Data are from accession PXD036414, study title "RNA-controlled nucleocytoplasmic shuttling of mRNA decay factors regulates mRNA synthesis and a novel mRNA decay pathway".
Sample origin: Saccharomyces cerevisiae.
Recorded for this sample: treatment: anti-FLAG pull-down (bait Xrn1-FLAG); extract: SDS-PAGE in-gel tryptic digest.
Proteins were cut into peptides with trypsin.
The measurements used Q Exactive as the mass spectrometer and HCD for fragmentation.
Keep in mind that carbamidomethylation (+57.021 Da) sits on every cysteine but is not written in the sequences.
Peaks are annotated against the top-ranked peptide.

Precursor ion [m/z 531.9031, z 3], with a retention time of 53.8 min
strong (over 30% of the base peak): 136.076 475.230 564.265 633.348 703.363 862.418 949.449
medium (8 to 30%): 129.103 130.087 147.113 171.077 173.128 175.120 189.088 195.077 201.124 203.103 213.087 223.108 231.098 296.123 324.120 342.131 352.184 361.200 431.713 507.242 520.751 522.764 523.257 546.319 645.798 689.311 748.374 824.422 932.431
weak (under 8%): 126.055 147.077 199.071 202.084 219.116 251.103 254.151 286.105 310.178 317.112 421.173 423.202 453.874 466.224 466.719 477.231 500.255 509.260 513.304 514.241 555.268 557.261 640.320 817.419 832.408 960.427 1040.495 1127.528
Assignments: 147.113 [y1]; 310.178 [y2]; 824.422 [y6]; 477.231 [y7++]; 1040.495 [y8]; 520.751 [y8++]; 1127.528 [y9]; 564.265 [y9++]; 645.798 [y10++]; 689.311 [y11++]; 129.103 [y1-H2O]; 130.087 [y1-NH3]; 147.077 [y2-NH3++]; 555.268 [y9-H2O++]; 199.071 [b2-H2O]; 286.105 [b3-H2O]; 189.088 [a2]; 136.076 [imm(Y)]
Interpretation: ESSYSSEEQEKYK
Certainty: 99%
Chemical formula: C67H100N16O29
Theoretical neutral mass: 1592.6842 Da
Precursor error: +2.0 ppm
Explained intensity: 27%
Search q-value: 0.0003
Order not fixed by the main ion series: E1-S2, E8-K11